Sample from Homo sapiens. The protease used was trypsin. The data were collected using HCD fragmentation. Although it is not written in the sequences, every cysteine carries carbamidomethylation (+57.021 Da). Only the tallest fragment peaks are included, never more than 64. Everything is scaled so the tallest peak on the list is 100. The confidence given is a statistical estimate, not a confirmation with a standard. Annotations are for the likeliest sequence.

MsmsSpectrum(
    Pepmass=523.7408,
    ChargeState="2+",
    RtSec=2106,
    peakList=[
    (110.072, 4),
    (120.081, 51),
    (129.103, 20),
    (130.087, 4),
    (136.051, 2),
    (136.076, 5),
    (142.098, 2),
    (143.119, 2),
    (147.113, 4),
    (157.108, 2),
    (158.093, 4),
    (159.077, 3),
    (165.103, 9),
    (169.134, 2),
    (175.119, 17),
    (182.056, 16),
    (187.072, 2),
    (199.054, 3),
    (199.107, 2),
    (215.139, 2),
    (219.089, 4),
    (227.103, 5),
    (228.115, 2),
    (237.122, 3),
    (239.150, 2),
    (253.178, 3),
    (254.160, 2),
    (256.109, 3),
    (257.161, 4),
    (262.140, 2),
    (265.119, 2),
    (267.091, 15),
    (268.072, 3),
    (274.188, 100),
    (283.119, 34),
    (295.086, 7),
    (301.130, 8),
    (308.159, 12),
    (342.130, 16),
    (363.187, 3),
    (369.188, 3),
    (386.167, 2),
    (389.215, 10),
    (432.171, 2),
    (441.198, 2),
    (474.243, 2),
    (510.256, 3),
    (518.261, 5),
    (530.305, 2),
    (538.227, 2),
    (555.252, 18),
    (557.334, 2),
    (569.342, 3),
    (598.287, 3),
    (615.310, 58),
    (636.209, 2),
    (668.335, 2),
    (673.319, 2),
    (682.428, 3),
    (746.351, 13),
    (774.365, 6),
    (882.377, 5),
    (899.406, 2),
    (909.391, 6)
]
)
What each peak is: 175.119 -> y1, 274.188 -> y2, 389.215 -> y3, 518.261 -> y4, 615.310 -> y5, 308.159 -> y5++, 746.351 -> y6, 899.406 -> y7, 301.130 -> b2, 432.171 -> b3, 265.119 -> b4++, 157.108 -> y1-H2O, 158.093 -> y1-NH3, 257.161 -> y2-NH3, 598.287 -> y5-NH3, 882.377 -> y7-NH3, 441.198 -> y7-H2O++, 283.119 -> b2-H2O, 256.109 -> b4-H2O++, 199.107 -> internal-PE-CO, 227.103 -> internal-PE, 342.130 -> internal-PED, 110.072 -> imm. H, 120.081 -> imm. F
Peptide call: FH[Oxidation]MPEDVR
Certainty: 98%
Lower-ranked matches: none
PTMs: oxidation on H2 | Formula: C45H67N13O14S | Intensity explained: 67% | Protein match: Carbohydrate sulfotransferase 9 (CHST9, Q7L1S5) | Taxon: Homo sapiens | Precursor neutral mass: 1045.467 Da | Residues whose order the peaks leave open: none